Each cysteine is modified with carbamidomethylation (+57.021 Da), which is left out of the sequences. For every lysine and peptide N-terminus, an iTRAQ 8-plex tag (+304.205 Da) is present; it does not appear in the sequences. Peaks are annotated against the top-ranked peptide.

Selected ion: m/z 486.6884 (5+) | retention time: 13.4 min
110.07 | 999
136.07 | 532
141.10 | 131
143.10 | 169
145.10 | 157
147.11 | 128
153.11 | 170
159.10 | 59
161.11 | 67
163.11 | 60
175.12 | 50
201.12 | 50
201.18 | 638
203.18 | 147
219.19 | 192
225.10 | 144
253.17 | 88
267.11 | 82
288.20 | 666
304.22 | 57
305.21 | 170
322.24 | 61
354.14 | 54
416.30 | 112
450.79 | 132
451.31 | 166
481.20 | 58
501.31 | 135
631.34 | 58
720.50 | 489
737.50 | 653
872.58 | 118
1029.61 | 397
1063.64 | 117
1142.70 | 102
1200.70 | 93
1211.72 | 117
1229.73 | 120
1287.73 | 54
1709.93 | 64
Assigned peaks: immonium H at 110.07 | b1 at 737.50 | immonium Y at 136.07 | y3 at 720.50 | b3 at 1029.61 | tag ion at 305.21 | y1 at 451.31 | int(SH) at 225.10 | b2++ at 450.79 | b5 at 1229.73 | a2 at 872.58 | y6 at 1063.64 | b5-H2O at 1211.72 | b4 at 1142.70 | y7 at 1200.70 | int(HE) at 267.11 | b9 at 1709.93 | int(HEVD) at 481.20 | int(SHE) at 354.14 | y8 at 1287.73 | int(LS) at 201.12
Peptide candidates:
1. KYELSHEVDLRK (confident, 99%)
Modified residues: only the fixed ones
Theoretical neutral mass: 2428.4206 Da
Explained intensity: 60%
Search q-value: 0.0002
Protein match: Lectin (Ahy_B09g098987, A0A444XSL0)
Taxon: Arachis hypogaea
Precursor neutral mass: 2428.406 Da
Residues whose order the peaks leave open: E7-D9, L10-R11

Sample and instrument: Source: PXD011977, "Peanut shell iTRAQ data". The specimen is from Arachis hypogaea. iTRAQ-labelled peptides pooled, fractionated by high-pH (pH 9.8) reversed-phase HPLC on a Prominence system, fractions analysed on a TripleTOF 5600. Sample details: run type: fraction series; material: shell; extract: high-pH reversed-phase peptide fraction; itraq channels: mixed treatment conditions. Proteins were digested with trypsin. Instrument of acquisition: TripleTOF 5600.